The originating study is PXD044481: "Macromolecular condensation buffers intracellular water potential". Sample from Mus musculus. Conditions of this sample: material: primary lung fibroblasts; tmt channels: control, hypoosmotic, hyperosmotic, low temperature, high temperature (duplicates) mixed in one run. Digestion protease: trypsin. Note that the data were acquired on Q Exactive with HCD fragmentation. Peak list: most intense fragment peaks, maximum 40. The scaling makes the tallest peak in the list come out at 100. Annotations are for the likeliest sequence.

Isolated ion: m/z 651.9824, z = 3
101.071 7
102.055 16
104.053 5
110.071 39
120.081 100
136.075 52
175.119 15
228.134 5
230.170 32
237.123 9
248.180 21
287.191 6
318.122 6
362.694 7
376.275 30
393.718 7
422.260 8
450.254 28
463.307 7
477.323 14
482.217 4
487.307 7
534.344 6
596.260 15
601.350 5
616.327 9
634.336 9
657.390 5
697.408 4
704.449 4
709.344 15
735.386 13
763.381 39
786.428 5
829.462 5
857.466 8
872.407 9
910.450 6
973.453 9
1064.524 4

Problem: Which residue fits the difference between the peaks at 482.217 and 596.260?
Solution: The gap is 114.043, which matches asparagine (N), residue mass 114.043.

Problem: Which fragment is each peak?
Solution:
ion	m/z
y1+	175.12
y3+	482.22
y4+	596.26
y5+	709.34
y6+	872.41
y7+	973.45
b1+	287.19
b2+	450.25
b4+	634.34
b5+	763.38
b6+	910.45
y2-NH3+	318.12
b4-H2O+	616.33
b8-H2O+	1064.52
a2+	422.26
a5+	735.39
internal LN	228.13
E immonium	102.06
F immonium	120.08
Y immonium	136.08
intact tag	230.17

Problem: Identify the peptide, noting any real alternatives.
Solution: [TMT6plex]-GYPSEFATYLNFC[Carbamidomethyl]R
Confidence: very high, 99%